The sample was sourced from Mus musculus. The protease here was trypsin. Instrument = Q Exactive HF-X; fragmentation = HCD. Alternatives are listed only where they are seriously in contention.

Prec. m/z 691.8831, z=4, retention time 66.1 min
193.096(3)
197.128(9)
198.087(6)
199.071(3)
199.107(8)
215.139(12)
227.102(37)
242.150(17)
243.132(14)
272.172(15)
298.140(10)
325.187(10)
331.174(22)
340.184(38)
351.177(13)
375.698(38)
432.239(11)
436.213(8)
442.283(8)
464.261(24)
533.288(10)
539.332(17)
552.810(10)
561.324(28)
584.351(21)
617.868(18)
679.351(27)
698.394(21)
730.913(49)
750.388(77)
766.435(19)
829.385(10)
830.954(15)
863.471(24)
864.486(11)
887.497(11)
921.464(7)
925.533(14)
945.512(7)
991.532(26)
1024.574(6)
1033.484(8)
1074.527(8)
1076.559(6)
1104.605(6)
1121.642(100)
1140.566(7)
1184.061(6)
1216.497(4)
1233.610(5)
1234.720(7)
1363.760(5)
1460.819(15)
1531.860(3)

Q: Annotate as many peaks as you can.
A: 272.172 -> y2, 584.351 -> y5, 698.394 -> y6, 1121.642 -> y10, 561.324 -> y10++, 1234.720 -> y11, 617.868 -> y11++, 1363.760 -> y12, 1460.819 -> y13, 730.913 -> y13++, 1531.860 -> y14, 766.435 -> y14++, 830.954 -> y15++, 887.497 -> y16++, 351.177 -> b4, 464.261 -> b5, 679.351 -> b7, 750.388 -> b8, 375.698 -> b8++, 863.471 -> b9, 432.239 -> b9++, 991.532 -> b10, 1104.605 -> b11, 552.810 -> b11++, 533.288 -> b6-H2O, 331.174 -> b7-H2O++, 197.128 -> int. PV, 199.107 -> int. PE-CO, 215.139 -> int. LE-CO, 227.102 -> int. PE, 242.150 -> int. LQ, 243.132 -> int. LE, 298.140 -> int. EAP, 325.187 -> int. PVQ, 340.184 -> int. PEL

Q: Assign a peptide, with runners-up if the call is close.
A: HAAALSQALQLEAPELPVQVNPSKPR, 99%

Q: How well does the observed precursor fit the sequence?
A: The calculated value is m/z 691.8831, and the resulting error is 0.0 ppm.

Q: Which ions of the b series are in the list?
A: b4, b5, b7, b8, b9, b10 and b11.

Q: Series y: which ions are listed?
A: y2, y5, y6, y10, y11, y12, y13, y14, y15 and y16.